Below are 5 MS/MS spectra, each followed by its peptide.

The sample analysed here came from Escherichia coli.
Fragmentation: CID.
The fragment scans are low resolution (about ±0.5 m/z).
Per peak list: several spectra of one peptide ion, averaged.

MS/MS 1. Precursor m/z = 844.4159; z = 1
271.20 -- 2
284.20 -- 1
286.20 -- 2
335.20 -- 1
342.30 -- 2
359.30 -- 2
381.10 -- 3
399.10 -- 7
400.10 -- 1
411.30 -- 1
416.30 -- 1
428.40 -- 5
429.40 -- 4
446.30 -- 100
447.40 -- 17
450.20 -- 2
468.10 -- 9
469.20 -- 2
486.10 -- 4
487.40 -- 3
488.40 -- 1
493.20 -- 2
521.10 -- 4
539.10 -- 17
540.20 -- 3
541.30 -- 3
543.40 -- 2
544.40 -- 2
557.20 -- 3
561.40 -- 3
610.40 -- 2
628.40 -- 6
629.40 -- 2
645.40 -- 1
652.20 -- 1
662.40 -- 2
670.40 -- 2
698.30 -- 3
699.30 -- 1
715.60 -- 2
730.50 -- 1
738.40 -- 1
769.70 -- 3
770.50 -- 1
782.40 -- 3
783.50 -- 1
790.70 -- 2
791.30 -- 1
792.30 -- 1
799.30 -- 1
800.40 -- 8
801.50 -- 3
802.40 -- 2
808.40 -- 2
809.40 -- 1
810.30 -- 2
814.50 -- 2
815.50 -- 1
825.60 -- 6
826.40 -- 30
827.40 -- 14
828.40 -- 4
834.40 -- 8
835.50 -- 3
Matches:
- Q[Gln->pyro-Glu]ATDSALR	99%
Identified fragments:
271.20 -- 2 "unassigned"
284.20 -- 1 "unassigned"
286.20 -- 2 "unassigned"
335.20 -- 1 "unassigned"
342.30 -- 2 "unassigned"
359.30 -- 2 "unassigned"
381.10 -- 3 "unassigned"
399.10 -- 7 "unassigned"
400.10 -- 1 "unassigned"
411.30 -- 1 "unassigned"
416.30 -- 1 "unassigned"
428.40 -- 5 "unassigned"
429.40 -- 4 "unassigned"
446.30 -- 100 "y4"
447.40 -- 17 "y4 iso1"
450.20 -- 2 "unassigned"
468.10 -- 9 "b5-H2O"
469.20 -- 2 "b5-H2O iso1"
486.10 -- 4 "unassigned"
487.40 -- 3 "unassigned"
488.40 -- 1 "unassigned"
493.20 -- 2 "unassigned"
521.10 -- 4 "unassigned"
539.10 -- 17 "b6-H2O"
540.20 -- 3 "b6-H2O iso1"
541.30 -- 3 "unassigned"
543.40 -- 2 "unassigned"
544.40 -- 2 "unassigned"
557.20 -- 3 "unassigned"
561.40 -- 3 "unassigned"
610.40 -- 2 "unassigned"
628.40 -- 6 "unassigned"
629.40 -- 2 "unassigned"
645.40 -- 1 "unassigned"
652.20 -- 1 "unassigned"
662.40 -- 2 "unassigned"
670.40 -- 2 "unassigned"
698.30 -- 3 "unassigned"
699.30 -- 1 "unassigned"
715.60 -- 2 "unassigned"
730.50 -- 1 "unassigned"
738.40 -- 1 "unassigned"
769.70 -- 3 "unassigned"
770.50 -- 1 "unassigned"
782.40 -- 3 "unassigned"
783.50 -- 1 "unassigned"
790.70 -- 2 "unassigned"
791.30 -- 1 "unassigned"
792.30 -- 1 "unassigned"
799.30 -- 1 "unassigned"
800.40 -- 8 "unassigned"
801.50 -- 3 "unassigned"
802.40 -- 2 "unassigned"
808.40 -- 2 "unassigned"
809.40 -- 1 "unassigned"
810.30 -- 2 "unassigned"
814.50 -- 2 "unassigned"
815.50 -- 1 "unassigned"
825.60 -- 6 "unassigned"
826.40 -- 30 "precursor-H2O"
827.40 -- 14 "unassigned"
828.40 -- 4 "unassigned"
834.40 -- 8 "unassigned"
835.50 -- 3 "unassigned"

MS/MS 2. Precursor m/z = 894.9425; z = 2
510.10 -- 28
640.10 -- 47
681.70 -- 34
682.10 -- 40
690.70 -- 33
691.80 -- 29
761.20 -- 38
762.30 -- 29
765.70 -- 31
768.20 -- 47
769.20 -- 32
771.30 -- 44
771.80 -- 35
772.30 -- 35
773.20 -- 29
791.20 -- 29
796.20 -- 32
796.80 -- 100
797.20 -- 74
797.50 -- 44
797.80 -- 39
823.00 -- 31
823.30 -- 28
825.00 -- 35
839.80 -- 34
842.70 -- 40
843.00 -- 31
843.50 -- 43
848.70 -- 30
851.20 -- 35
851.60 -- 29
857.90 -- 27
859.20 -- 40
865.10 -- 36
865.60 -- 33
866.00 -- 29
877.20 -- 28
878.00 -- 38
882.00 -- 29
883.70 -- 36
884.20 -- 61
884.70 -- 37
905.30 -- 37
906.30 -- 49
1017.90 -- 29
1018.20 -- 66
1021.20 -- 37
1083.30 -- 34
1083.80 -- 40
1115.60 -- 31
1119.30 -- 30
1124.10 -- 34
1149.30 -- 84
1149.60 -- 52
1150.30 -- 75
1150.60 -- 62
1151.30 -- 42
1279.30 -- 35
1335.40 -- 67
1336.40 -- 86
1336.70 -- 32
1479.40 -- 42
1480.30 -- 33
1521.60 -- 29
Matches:
- PVAWWMLHEETVYK	99%
Identified fragments:
510.10 -- 28 "y4"
640.10 -- 47 "b5"
681.70 -- 34 "unassigned"
682.10 -- 40 "unassigned"
690.70 -- 33 "unassigned"
691.80 -- 29 "unassigned"
761.20 -- 38 "y11 2+"
762.30 -- 29 "unassigned"
765.70 -- 31 "unassigned"
768.20 -- 47 "y6"
769.20 -- 32 "unassigned"
771.30 -- 44 "unassigned"
771.80 -- 35 "unassigned"
772.30 -- 35 "unassigned"
773.20 -- 29 "unassigned"
791.20 -- 29 "unassigned"
796.20 -- 32 "unassigned"
796.80 -- 100 "y12 2+"
797.20 -- 74 "unassigned"
797.50 -- 44 "unassigned"
797.80 -- 39 "unassigned"
823.00 -- 31 "unassigned"
823.30 -- 28 "unassigned"
825.00 -- 35 "unassigned"
839.80 -- 34 "unassigned"
842.70 -- 40 "unassigned"
843.00 -- 31 "unassigned"
843.50 -- 43 "unassigned"
848.70 -- 30 "unassigned"
851.20 -- 35 "unassigned"
851.60 -- 29 "unassigned"
857.90 -- 27 "unassigned"
859.20 -- 40 "unassigned"
865.10 -- 36 "unassigned"
865.60 -- 33 "unassigned"
866.00 -- 29 "unassigned"
877.20 -- 28 "unassigned"
878.00 -- 38 "unassigned"
882.00 -- 29 "unassigned"
883.70 -- 36 "unassigned"
884.20 -- 61 "b7"
884.70 -- 37 "unassigned"
905.30 -- 37 "y7"
906.30 -- 49 "unassigned"
1017.90 -- 29 "unassigned"
1018.20 -- 66 "y8"
1021.20 -- 37 "b8"
1083.30 -- 34 "unassigned"
1083.80 -- 40 "unassigned"
1115.60 -- 31 "unassigned"
1119.30 -- 30 "unassigned"
1124.10 -- 34 "unassigned"
1149.30 -- 84 "y9"
1149.60 -- 52 "unassigned"
1150.30 -- 75 "unassigned"
1150.60 -- 62 "unassigned"
1151.30 -- 42 "unassigned"
1279.30 -- 35 "b10"
1335.40 -- 67 "y10"
1336.40 -- 86 "unassigned"
1336.70 -- 32 "unassigned"
1479.40 -- 42 "b12"
1480.30 -- 33 "b12 iso1"
1521.60 -- 29 "y11"

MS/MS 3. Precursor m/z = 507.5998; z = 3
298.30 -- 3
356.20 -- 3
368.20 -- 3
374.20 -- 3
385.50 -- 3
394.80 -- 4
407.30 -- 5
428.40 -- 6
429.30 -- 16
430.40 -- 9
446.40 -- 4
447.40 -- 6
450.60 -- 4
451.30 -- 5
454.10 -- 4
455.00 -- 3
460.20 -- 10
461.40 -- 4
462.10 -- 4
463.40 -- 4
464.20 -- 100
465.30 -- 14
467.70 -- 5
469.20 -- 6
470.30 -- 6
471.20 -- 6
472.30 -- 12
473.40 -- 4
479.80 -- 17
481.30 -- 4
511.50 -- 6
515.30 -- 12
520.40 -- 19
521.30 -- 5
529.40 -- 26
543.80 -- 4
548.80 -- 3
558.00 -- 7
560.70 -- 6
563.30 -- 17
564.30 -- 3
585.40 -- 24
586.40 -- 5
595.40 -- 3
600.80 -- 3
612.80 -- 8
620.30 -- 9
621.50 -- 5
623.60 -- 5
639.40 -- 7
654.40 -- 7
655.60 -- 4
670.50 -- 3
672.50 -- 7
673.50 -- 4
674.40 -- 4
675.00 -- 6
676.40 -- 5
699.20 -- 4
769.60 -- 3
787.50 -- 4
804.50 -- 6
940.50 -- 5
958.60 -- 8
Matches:
- RTLTISDNGVGMTR	99%
Identified fragments:
298.30 -- 3 "unassigned"
356.20 -- 3 "unassigned"
368.20 -- 3 "unassigned"
374.20 -- 3 "unassigned"
385.50 -- 3 "unassigned"
394.80 -- 4 "unassigned"
407.30 -- 5 "y3"
428.40 -- 6 "unassigned"
429.30 -- 16 "unassigned"
430.40 -- 9 "unassigned"
446.40 -- 4 "unassigned"
447.40 -- 6 "unassigned"
450.60 -- 4 "unassigned"
451.30 -- 5 "b8 2+"
454.10 -- 4 "unassigned"
455.00 -- 3 "unassigned"
460.20 -- 10 "y9-NH3 2+ or y9-H2O 2+"
461.40 -- 4 "unassigned"
462.10 -- 4 "unassigned"
463.40 -- 4 "unassigned"
464.20 -- 100 "y4"
465.30 -- 14 "y4 iso1"
467.70 -- 5 "unassigned"
469.20 -- 6 "unassigned"
470.30 -- 6 "unassigned"
471.20 -- 6 "unassigned"
472.30 -- 12 "b4"
473.40 -- 4 "b4 iso1"
479.80 -- 17 "b9 2+"
481.30 -- 4 "unassigned"
511.50 -- 6 "unassigned"
515.30 -- 12 "unassigned"
520.40 -- 19 "b10-H2O 2+"
521.30 -- 5 "unassigned"
529.40 -- 26 "b10 2+"
543.80 -- 4 "unassigned"
548.80 -- 3 "unassigned"
558.00 -- 7 "unassigned"
560.70 -- 6 "unassigned"
563.30 -- 17 "y5"
564.30 -- 3 "y5 iso1"
585.40 -- 24 "b5"
586.40 -- 5 "b5 iso1"
595.40 -- 3 "unassigned"
600.80 -- 3 "unassigned"
612.80 -- 8 "unassigned"
620.30 -- 9 "y6"
621.50 -- 5 "unassigned"
623.60 -- 5 "unassigned"
639.40 -- 7 "unassigned"
654.40 -- 7 "b6-H2O"
655.60 -- 4 "unassigned"
670.50 -- 3 "unassigned"
672.50 -- 7 "b6"
673.50 -- 4 "b6 iso1"
674.40 -- 4 "unassigned"
675.00 -- 6 "unassigned"
676.40 -- 5 "unassigned"
699.20 -- 4 "unassigned"
769.60 -- 3 "unassigned"
787.50 -- 4 "b7"
804.50 -- 6 "unassigned"
940.50 -- 5 "b9-H2O"
958.60 -- 8 "b9"

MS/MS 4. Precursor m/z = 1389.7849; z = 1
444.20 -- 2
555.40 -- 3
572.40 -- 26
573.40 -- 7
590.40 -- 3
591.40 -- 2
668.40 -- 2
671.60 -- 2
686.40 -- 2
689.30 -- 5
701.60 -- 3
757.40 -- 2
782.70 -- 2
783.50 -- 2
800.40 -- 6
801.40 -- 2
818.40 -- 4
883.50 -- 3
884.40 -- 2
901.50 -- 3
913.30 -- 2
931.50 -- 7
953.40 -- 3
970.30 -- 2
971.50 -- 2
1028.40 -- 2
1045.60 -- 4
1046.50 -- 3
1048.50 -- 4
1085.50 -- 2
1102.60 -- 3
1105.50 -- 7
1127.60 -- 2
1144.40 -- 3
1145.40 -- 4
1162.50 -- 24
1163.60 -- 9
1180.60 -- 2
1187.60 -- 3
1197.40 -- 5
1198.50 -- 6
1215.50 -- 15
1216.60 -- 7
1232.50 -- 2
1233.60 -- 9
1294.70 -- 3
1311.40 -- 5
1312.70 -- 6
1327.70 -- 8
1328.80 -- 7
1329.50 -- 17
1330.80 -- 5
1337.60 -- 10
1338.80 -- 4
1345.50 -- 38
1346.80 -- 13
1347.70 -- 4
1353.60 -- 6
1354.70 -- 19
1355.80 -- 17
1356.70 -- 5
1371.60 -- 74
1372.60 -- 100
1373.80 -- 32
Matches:
- VKGGFTVELNGIR	99%
Identified fragments:
444.20 -- 2 "unassigned"
555.40 -- 3 "unassigned"
572.40 -- 26 "y5 or b6-H2O"
573.40 -- 7 "unassigned"
590.40 -- 3 "unassigned"
591.40 -- 2 "unassigned"
668.40 -- 2 "unassigned"
671.60 -- 2 "unassigned"
686.40 -- 2 "unassigned"
689.30 -- 5 "unassigned"
701.60 -- 3 "unassigned"
757.40 -- 2 "unassigned"
782.70 -- 2 "unassigned"
783.50 -- 2 "unassigned"
800.40 -- 6 "unassigned"
801.40 -- 2 "unassigned"
818.40 -- 4 "unassigned"
883.50 -- 3 "unassigned"
884.40 -- 2 "unassigned"
901.50 -- 3 "unassigned"
913.30 -- 2 "unassigned"
931.50 -- 7 "unassigned"
953.40 -- 3 "unassigned"
970.30 -- 2 "unassigned"
971.50 -- 2 "unassigned"
1028.40 -- 2 "unassigned"
1045.60 -- 4 "unassigned"
1046.50 -- 3 "unassigned"
1048.50 -- 4 "y9"
1085.50 -- 2 "b11-NH3"
1102.60 -- 3 "unassigned"
1105.50 -- 7 "unassigned"
1127.60 -- 2 "unassigned"
1144.40 -- 3 "unassigned"
1145.40 -- 4 "unassigned"
1162.50 -- 24 "y11"
1163.60 -- 9 "y11 iso1"
1180.60 -- 2 "unassigned"
1187.60 -- 3 "unassigned"
1197.40 -- 5 "unassigned"
1198.50 -- 6 "unassigned"
1215.50 -- 15 "b12"
1216.60 -- 7 "b12 iso1"
1232.50 -- 2 "unassigned"
1233.60 -- 9 "unassigned"
1294.70 -- 3 "unassigned"
1311.40 -- 5 "unassigned"
1312.70 -- 6 "unassigned"
1327.70 -- 8 "unassigned"
1328.80 -- 7 "unassigned"
1329.50 -- 17 "unassigned"
1330.80 -- 5 "unassigned"
1337.60 -- 10 "unassigned"
1338.80 -- 4 "unassigned"
1345.50 -- 38 "unassigned"
1346.80 -- 13 "unassigned"
1347.70 -- 4 "unassigned"
1353.60 -- 6 "unassigned"
1354.70 -- 19 "unassigned"
1355.80 -- 17 "unassigned"
1356.70 -- 5 "unassigned"
1371.60 -- 74 "precursor-H2O"
1372.60 -- 100 "precursor-NH3"
1373.80 -- 32 "unassigned"

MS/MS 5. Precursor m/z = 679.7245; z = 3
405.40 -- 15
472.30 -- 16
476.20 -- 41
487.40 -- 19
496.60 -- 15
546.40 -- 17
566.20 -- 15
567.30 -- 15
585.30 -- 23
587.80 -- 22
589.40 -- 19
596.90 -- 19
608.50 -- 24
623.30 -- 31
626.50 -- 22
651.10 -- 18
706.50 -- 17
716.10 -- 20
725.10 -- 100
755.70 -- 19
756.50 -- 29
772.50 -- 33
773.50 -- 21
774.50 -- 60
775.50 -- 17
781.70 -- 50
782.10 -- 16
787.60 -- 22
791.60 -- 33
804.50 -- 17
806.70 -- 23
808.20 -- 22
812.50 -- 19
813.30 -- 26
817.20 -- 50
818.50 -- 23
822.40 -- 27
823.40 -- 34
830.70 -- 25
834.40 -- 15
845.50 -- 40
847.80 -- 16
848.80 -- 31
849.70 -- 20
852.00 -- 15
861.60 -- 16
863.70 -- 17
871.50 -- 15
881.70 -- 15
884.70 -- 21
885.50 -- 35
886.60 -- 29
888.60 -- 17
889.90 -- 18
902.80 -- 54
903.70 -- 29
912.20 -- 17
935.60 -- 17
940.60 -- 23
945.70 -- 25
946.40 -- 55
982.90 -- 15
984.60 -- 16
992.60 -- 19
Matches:
- QLGLTLPVIGVTANALAEEK	99%
Identified fragments:
405.40 -- 15 "unassigned"
472.30 -- 16 "unassigned"
476.20 -- 41 "y4"
487.40 -- 19 "unassigned"
496.60 -- 15 "unassigned"
546.40 -- 17 "b11 2+"
566.20 -- 15 "unassigned"
567.30 -- 15 "unassigned"
585.30 -- 23 "unassigned"
587.80 -- 22 "unassigned"
589.40 -- 19 "y5"
596.90 -- 19 "b12 2+"
608.50 -- 24 "y12 2+"
623.30 -- 31 "unassigned"
626.50 -- 22 "b6"
651.10 -- 18 "unassigned"
706.50 -- 17 "unassigned"
716.10 -- 20 "unassigned"
725.10 -- 100 "b15 2+"
755.70 -- 19 "unassigned"
756.50 -- 29 "unassigned"
772.50 -- 33 "b16-H2O 2+"
773.50 -- 21 "unassigned"
774.50 -- 60 "y7"
775.50 -- 17 "y7 iso1"
781.70 -- 50 "b16 2+"
782.10 -- 16 "unassigned"
787.60 -- 22 "unassigned"
791.60 -- 33 "unassigned"
804.50 -- 17 "b8-H2O or y16-H2O 2+"
806.70 -- 23 "unassigned"
808.20 -- 22 "unassigned"
812.50 -- 19 "unassigned"
813.30 -- 26 "unassigned"
817.20 -- 50 "b17 2+"
818.50 -- 23 "unassigned"
822.40 -- 27 "b8"
823.40 -- 34 "unassigned"
830.70 -- 25 "unassigned"
834.40 -- 15 "unassigned"
845.50 -- 40 "y8"
847.80 -- 16 "unassigned"
848.80 -- 31 "unassigned"
849.70 -- 20 "unassigned"
852.00 -- 15 "unassigned"
861.60 -- 16 "unassigned"
863.70 -- 17 "unassigned"
871.50 -- 15 "unassigned"
881.70 -- 15 "b18 2+"
884.70 -- 21 "unassigned"
885.50 -- 35 "unassigned"
886.60 -- 29 "unassigned"
888.60 -- 17 "unassigned"
889.90 -- 18 "unassigned"
902.80 -- 54 "unassigned"
903.70 -- 29 "unassigned"
912.20 -- 17 "unassigned"
935.60 -- 17 "b9"
940.60 -- 23 "unassigned"
945.70 -- 25 "unassigned"
946.40 -- 55 "y9"
982.90 -- 15 "unassigned"
984.60 -- 16 "unassigned"
992.60 -- 19 "b10"